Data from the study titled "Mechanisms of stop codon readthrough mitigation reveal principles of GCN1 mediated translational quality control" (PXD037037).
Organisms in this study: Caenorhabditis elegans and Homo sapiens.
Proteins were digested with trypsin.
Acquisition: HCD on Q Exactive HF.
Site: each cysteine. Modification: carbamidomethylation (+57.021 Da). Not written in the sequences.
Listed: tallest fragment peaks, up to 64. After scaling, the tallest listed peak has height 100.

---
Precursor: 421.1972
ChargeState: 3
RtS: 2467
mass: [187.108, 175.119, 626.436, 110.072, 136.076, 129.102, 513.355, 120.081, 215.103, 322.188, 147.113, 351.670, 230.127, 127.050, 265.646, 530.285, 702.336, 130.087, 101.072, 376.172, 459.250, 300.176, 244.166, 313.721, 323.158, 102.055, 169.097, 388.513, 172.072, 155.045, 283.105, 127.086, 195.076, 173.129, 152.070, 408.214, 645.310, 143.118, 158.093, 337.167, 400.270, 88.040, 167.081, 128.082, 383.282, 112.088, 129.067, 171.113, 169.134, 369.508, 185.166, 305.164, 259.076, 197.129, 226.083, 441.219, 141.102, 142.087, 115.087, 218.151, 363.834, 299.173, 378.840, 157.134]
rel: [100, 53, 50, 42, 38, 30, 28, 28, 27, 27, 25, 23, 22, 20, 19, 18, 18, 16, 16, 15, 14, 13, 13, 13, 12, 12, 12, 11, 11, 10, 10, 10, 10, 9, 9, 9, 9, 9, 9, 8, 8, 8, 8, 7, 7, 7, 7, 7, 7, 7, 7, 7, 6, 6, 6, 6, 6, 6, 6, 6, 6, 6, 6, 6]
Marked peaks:
mz,ion
101.072,imm Q
110.072,imm H
112.088,imm R-NH3
120.081,imm F
155.045,b2-NH3
158.093,y1-NH3
172.072,b2
175.119,y1
230.127,y3²⁺
265.646,y4²⁺
283.105,b3-NH3
305.164,y2-NH3
322.188,y2
323.158,y5²⁺
351.670,y6²⁺
408.214,y7²⁺
459.250,y3
530.285,y4
645.310,y5
702.336,y6
Possible peptides:
1. GNQM(ox)LGN(deam)AHFR, probability 99%
PTMs: oxidation on M4 and deamidation on N7
Elemental formula: C52H80N18O17S
Calculated monoisotopic mass: 1260.5670 Da
Protein match: Large ribosomal subunit protein eL13 (rpl-13, P91128)
Position in protein: 5-15
Stretches of unproven order: G1-N2, Q3-M4